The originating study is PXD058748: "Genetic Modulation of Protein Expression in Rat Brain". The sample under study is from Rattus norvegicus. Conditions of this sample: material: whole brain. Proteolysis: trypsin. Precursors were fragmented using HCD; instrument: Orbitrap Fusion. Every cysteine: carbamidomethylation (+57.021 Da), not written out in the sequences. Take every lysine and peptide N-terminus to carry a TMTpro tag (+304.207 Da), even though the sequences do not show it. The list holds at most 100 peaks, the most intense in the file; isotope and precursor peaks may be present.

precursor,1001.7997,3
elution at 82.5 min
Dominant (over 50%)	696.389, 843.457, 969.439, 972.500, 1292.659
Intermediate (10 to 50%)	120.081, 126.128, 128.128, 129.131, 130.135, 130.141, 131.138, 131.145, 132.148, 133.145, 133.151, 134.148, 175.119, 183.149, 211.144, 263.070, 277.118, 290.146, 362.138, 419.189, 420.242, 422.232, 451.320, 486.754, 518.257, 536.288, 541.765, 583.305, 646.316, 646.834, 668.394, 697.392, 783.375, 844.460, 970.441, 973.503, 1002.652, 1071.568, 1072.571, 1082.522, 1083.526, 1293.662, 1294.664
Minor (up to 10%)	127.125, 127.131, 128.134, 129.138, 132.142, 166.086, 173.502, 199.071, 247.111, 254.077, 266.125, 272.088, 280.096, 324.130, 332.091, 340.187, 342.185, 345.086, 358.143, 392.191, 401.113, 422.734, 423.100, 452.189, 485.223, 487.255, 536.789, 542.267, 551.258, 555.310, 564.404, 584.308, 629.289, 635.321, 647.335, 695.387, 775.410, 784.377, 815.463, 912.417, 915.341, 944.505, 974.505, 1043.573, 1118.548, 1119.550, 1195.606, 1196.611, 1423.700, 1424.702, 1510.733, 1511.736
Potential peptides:
1. DYIFEVM(+15.99)DCSMPLIGEHQVEDR	firm, 99%
Modified residues: oxidation on M7 | Molecular formula: C123[13C]7H200N30[15N]2O43S3 | Calculated mass: 3002.3785 Da | Mass error: -0.4 ppm | Protein match: Synapsin-2 (Syn2, Q63537) | Protein positions: 383-404 | Organism: Rattus norvegicus | Stretches of unproven order: M7-C9
Explained peaks: 696.389 is b3 | 972.500 is b5 | 1292.659 is y11 | 969.439 is y8 | 843.457 is b4 | 1293.662 is y11 13C | 583.305 is b2 | 1071.568 is b6 | 973.503 is b5 13C | 175.119 is y1 | 420.242 is b1 | 970.441 is y8 13C | 263.070 is internal M(+15.99)D | 783.375 is y6 | 697.392 is b3 13C | 183.149 is internal PL-CO | 211.144 is internal PL | 646.834 is y11++ | 1082.522 is y9 | 290.146 is y2 | 277.118 is internal FE | 120.081 is imm. F | 844.460 is b4 13C | 1072.571 is b6 13C | 362.138 is internal VM(+15.99)D | 541.765 is y9++ | 518.257 is y4 | 646.316 is y5 | 419.189 is y3 | 126.128 is reporter ion | 1083.526 is y9 13C | 133.145 is reporter ion | 133.151 is reporter ion | 129.131 is reporter ion | 130.135 is reporter ion | 1294.664 is y11 13C2 | 130.141 is reporter ion | 132.148 is reporter ion | 134.148 is reporter ion | 668.394 is a3 | 131.138 is reporter ion | 131.145 is reporter ion | 128.128 is reporter ion | 392.191 is y6++ | 784.377 is y6 13C | 1195.606 is y10 | 647.335 is y11++ 13C | 584.308 is b2 13C | 452.189 is internal GEHQ | 485.223 is y8++ | 944.505 is a5 | 542.267 is y9++ 13C | 974.505 is b5 13C2 | 555.310 is a2 | 912.417 is y7 | 247.111 is internal VM(+15.99) | 266.125 is internal HQ | 127.125 is reporter ion | 127.131 is reporter ion | 815.463 is a4 | 1423.700 is y12 | 1196.611 is y10 13C | 1511.736 is y13 13C | 129.138 is reporter ion | 1424.702 is y12 13C | 128.134 is reporter ion | 132.142 is reporter ion | 342.185 is internal MPL | 1043.573 is a6 | 324.130 is internal GEH | 1510.733 is y13 | 423.100 is internal M(+15.99)DC | 629.289 is y5-NH3